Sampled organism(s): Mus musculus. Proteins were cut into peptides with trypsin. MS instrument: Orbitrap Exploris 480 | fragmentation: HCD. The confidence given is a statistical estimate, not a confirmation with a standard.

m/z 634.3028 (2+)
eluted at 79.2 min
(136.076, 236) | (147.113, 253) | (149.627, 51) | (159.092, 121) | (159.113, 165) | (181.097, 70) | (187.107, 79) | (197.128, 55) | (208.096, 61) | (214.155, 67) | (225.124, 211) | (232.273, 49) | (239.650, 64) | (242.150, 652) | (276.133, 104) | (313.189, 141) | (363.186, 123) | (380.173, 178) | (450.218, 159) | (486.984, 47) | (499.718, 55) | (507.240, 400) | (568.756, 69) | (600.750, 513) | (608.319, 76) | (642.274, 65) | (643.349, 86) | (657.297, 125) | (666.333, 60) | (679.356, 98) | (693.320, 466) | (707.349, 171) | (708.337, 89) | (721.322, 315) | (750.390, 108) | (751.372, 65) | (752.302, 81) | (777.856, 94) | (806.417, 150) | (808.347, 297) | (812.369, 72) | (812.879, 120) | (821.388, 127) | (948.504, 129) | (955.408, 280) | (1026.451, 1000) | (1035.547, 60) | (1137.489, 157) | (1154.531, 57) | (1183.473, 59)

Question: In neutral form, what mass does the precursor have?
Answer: The value is 1266.591 Da, the product of (m/z − 1.00728) and 2.

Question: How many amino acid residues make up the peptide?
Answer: Residues: 11.

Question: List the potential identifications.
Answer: LQAFDWGSSEK
How sure: 99%

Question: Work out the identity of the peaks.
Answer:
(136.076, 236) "?" | (147.113, 253) "y1" | (149.627, 51) "?" | (159.092, 121) "W immonium" | (159.113, 165) "?" | (181.097, 70) "?" | (187.107, 79) "?" | (197.128, 55) "?" | (208.096, 61) "?" | (214.155, 67) "a2" | (225.124, 211) "b2-NH3" | (232.273, 49) "?" | (239.650, 64) "?" | (242.150, 652) "b2" | (276.133, 104) "?" | (313.189, 141) "b3" | (363.186, 123) "y3" | (380.173, 178) "?" | (450.218, 159) "y4" | (486.984, 47) "?" | (499.718, 55) "?" | (507.240, 400) "y5" | (568.756, 69) "y10-H2O(2+)" | (600.750, 513) "?" | (608.319, 76) "?" | (642.274, 65) "?" | (643.349, 86) "?" | (657.297, 125) "?" | (666.333, 60) "?" | (679.356, 98) "?" | (693.320, 466) "y6" | (707.349, 171) "?" | (708.337, 89) "?" | (721.322, 315) "?" | (750.390, 108) "?" | (751.372, 65) "?" | (752.302, 81) "?" | (777.856, 94) "?" | (806.417, 150) "?" | (808.347, 297) "y7" | (812.369, 72) "?" | (812.879, 120) "?" | (821.388, 127) "?" | (948.504, 129) "?" | (955.408, 280) "y8" | (1026.451, 1000) "y9" | (1035.547, 60) "?" | (1137.489, 157) "y10-NH3" | (1154.531, 57) "?" | (1183.473, 59) "?"